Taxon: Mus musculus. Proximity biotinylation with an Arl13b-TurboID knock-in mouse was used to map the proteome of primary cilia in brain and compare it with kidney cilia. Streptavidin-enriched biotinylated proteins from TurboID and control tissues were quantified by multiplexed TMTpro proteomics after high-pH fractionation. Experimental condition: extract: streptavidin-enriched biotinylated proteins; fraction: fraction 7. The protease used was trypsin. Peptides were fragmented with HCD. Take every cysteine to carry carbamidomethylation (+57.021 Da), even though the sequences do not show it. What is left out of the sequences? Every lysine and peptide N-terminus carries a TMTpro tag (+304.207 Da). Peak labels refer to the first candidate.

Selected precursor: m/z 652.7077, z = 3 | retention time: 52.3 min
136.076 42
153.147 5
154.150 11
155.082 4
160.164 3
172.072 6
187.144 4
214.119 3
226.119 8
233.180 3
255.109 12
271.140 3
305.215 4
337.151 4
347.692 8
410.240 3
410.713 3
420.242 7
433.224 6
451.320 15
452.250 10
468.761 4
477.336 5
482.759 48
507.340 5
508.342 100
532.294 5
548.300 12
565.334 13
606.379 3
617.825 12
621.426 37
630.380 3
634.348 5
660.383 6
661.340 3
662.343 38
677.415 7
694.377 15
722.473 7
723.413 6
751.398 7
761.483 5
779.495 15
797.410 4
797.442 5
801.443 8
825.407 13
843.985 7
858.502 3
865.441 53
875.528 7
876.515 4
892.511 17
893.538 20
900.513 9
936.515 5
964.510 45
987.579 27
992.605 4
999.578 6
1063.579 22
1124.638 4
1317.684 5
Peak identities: internal GN 172.072, internal NV 214.119, internal GNV 271.140, whole tag 305.215, y1+ 451.320, b1+ 452.250, y2+ 508.342, b2+ 565.334, y3+ 621.426, b3-CH4SO+ 630.380, b3+ 694.377, y4+ 722.473, b4+ 751.398, y5-H2O+ 761.483, y5+ 779.495, b5-CH4SO+ 801.443, b5+ 865.441, y6-H2O+ 875.528, y6-NH3+ 876.515, y6+ 893.538, b6-CH4SO+ 900.513, a6+ 936.515, b6+ 964.510, y7+ 992.605, b7-CH4SO+ 999.578, b7+ 1063.579, b10-H2O+ 1317.684
Sequence: M(ox)LEGNVVNGTIGK
Match probability: 0.99
Competing matches: none close
Calculated monoisotopic mass: 1955.1007 Da | Mass error: +0.3 ppm | Intensity explained: 54% | Bonds covered: 12 of 12 | From protein: Ryanodine receptor 2 (Ryr2, E9Q401) | Position in protein: 3984-3996 | Precursor neutral mass: 1955.101 Da | Cleavage: one end was not made by the enzyme | Order not fixed by the main ion series: none